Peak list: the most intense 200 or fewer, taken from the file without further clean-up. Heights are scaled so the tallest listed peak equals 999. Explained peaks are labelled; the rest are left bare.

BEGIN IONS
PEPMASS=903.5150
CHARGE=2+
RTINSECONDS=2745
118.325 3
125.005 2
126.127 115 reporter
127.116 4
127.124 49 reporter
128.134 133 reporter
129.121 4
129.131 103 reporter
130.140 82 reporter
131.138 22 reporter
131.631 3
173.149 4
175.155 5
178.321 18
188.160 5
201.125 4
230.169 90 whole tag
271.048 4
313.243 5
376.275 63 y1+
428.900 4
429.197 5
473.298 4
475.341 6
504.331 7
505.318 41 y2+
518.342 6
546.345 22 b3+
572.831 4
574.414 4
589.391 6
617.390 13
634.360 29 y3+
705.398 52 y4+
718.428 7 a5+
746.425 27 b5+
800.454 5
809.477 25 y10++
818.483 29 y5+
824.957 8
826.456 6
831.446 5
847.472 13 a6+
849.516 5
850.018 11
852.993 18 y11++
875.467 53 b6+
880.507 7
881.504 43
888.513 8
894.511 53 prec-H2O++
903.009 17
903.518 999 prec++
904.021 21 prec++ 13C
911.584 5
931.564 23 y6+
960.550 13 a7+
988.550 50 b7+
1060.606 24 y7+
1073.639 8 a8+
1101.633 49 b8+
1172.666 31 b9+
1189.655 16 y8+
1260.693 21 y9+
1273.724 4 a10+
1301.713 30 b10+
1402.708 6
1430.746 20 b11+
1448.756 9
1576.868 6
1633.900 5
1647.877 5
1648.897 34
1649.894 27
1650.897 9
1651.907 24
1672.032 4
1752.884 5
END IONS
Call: TSK[TMT6plex]AEELLAEEK[TMT6plex] - 0.99
Theoretical neutral mass: 1805.0188 Da
Matched intensity: 86%
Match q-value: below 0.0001
Protein match: Dynamin-1-like protein (DNM1L, O00429)
Position in protein: 595-606
Protein's organism: Homo sapiens
Precursor neutral mass: 1805.015 Da
Stretches of unproven order: none

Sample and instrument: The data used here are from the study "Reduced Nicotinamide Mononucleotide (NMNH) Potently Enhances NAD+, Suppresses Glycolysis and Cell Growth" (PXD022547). The sample under study is from Homo sapiens. Sample details: material: cultured cells. The proteins underwent trypsin digestion. How were the spectra acquired? On Orbitrap Fusion Lumos, using HCD.